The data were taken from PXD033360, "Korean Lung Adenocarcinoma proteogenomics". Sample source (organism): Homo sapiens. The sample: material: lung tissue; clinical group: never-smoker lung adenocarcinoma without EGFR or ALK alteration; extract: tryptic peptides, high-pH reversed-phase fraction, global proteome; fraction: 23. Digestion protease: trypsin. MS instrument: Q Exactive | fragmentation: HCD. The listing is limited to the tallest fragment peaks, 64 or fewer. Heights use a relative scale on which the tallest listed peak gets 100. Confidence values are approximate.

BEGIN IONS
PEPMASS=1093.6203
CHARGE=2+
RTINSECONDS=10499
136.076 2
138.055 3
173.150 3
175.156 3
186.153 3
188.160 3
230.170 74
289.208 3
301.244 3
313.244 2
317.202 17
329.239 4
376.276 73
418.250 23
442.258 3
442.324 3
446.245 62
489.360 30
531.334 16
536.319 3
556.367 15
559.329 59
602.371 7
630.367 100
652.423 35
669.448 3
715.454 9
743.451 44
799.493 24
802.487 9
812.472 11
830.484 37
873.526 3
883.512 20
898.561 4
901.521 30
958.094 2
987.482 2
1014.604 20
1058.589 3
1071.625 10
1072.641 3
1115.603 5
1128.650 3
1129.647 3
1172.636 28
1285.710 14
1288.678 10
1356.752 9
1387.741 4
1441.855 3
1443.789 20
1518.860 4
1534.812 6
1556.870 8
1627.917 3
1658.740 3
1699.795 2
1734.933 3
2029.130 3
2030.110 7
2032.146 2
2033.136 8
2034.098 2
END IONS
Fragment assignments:
- immonium Y, 136.076
- whole tag, 230.170
- a1, 289.208
- b1, 317.202
- y1, 376.276
- a2, 418.250
- b2, 446.245
- y2, 489.360
- a3, 531.334
- b3, 559.329
- a4, 602.371
- b4, 630.367
- y3, 652.423
- a5, 715.454
- b5, 743.451
- y4, 799.493
- a6, 802.487
- b6-H2O, 812.472
- b6, 830.484
- a7, 873.526
- b7-H2O, 883.512
- y5, 898.561
- b7, 901.521
- b8, 1014.604
- y6, 1058.589
- b9, 1071.625
- b10, 1128.650
- b10 M+1, 1129.647
- y8, 1172.636
- y9, 1285.710
- b11, 1288.678
- y10, 1356.752
- b12, 1387.741
- y11, 1443.789
- b13, 1534.812
- y12, 1556.870
- y13, 1627.917
Peptide call: (tmt)-SELALSALGGC(cam)VFYLK(tmt)
Match probability: 0.99
Mods: a TMT 6/10/11-plex tag on the N-terminus, carbamidomethylation on C11 and a TMT 6/10/11-plex tag on K16
Molecular formula: C95[13C]8H166N20[15N]2O27S
Calculated monoisotopic mass: 2185.2223 Da
Error: +1.7 ppm
Explained intensity: 89%
Protein: DNA mismatch repair protein Msh6 (MSH6, P52701)
Residues: 677-692
Neutral mass: 2185.226 Da